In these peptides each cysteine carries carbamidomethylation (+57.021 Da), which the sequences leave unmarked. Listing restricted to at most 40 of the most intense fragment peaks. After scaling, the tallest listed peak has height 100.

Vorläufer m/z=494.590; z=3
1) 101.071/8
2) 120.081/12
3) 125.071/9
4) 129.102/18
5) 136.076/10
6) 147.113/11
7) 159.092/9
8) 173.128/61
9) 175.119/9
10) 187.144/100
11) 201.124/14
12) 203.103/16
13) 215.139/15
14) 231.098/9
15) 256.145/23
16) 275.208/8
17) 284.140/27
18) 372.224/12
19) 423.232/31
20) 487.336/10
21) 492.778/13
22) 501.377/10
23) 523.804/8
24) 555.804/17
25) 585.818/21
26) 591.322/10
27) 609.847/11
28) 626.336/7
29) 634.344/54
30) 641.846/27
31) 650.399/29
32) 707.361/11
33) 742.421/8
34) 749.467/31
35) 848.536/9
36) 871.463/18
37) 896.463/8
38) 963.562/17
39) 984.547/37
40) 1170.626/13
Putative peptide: TEMEN(deam)EFVLIKK [0.65]; something unlisted [0.35]
Peak annotations: 147.113 = y1, 275.208 = y2, 501.377 = y4, 626.336 = y10^2, 231.098 = b2, 129.102 = y1-18, 203.103 = a2, 120.081 = imm(F)

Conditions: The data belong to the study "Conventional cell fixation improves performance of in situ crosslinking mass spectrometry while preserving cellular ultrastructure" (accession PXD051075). Species listed for the study: Escherichia coli and Homo sapiens. Sample details: strain: A549; material: cells; treatment: no fixation; dose: 1 mM labeling reagent; time: 30 min labeling; medium: Ham's F-12K with 10% FBS. The digestion used trypsin. Tandem mass spectra were obtained on Orbitrap Eclipse by means of HCD fragmentation.